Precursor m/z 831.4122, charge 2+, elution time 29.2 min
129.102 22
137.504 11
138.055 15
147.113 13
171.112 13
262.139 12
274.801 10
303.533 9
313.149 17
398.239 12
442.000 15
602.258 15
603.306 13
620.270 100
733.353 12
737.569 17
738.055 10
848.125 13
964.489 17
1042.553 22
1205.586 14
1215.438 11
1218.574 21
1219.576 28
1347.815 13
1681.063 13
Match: IGSSVGNADKLPTC(cam)DK, 90%
Modified residues: carbamidomethylation on C14
Theoretical neutral mass: 1660.8090 Da
Mass error: +0.5 ppm
Source protein: PDZ and LIM domain 1 (elfin) (PDLIM1, A0A671XU00)
Observed mass: 1660.810 Da
Order not shown by the fragments: I1-G2, S3-V5, G6-K10, P12-C14
Fragment ions:
| m/z | ion |
|---|---|
| 147.113 | y1 |
| 262.139 | y2 |
| 620.270 | y5 |
| 733.353 | y6 |
| 1218.574 | y11 |
| 171.112 | b2 |
| 1042.553 | b11 |
| 129.102 | y1-H2O |
| 602.258 | y5-H2O |
| 1219.576 | y11 13C |

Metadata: Material from Sparus aurata was analysed. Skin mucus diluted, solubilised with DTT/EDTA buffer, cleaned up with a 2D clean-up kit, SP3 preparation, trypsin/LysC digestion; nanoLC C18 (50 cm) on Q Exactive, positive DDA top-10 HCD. Conditions of this sample: material: skin mucus; treatment: hypoxia. The digestion used trypsin. The instrument used was Q Exactive.